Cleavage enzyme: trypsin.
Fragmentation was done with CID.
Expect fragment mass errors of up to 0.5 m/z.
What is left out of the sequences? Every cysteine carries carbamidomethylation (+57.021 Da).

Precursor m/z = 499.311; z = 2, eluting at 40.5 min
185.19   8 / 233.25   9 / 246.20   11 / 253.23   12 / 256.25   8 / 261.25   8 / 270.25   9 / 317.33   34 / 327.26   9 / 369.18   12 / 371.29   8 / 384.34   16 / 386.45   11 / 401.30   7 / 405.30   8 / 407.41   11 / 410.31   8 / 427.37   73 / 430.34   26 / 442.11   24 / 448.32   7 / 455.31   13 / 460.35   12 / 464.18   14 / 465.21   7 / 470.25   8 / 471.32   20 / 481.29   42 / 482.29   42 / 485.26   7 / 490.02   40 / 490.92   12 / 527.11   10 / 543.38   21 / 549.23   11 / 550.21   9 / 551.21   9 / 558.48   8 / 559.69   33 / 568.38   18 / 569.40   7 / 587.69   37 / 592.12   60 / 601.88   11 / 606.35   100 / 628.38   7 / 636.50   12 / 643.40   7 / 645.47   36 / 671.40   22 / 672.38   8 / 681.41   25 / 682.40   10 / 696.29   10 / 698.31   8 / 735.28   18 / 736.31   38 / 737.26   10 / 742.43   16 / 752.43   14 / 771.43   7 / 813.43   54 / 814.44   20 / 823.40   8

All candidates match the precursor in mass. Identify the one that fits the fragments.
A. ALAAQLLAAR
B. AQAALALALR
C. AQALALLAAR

Option A. Ion matches (b and y): 18 for A, 4 for B and 11 for C.

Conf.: 99%
Peak annotations: 185.19 -> b2, 246.20 -> y2, 256.25 -> b3, 317.33 -> y3, 327.26 -> b4, 407.41 -> y8 2+, 430.34 -> y4, 455.31 -> b5, 490.02 -> prec-H2O 2+, 543.38 -> y5, 568.38 -> b6, 569.40 -> b6 isotope, 671.40 -> y6, 672.38 -> y6 isotope, 681.41 -> b7, 682.40 -> b7 isotope, 742.43 -> y7, 752.43 -> b8, 813.43 -> y8, 814.44 -> y8 isotope, 823.40 -> b9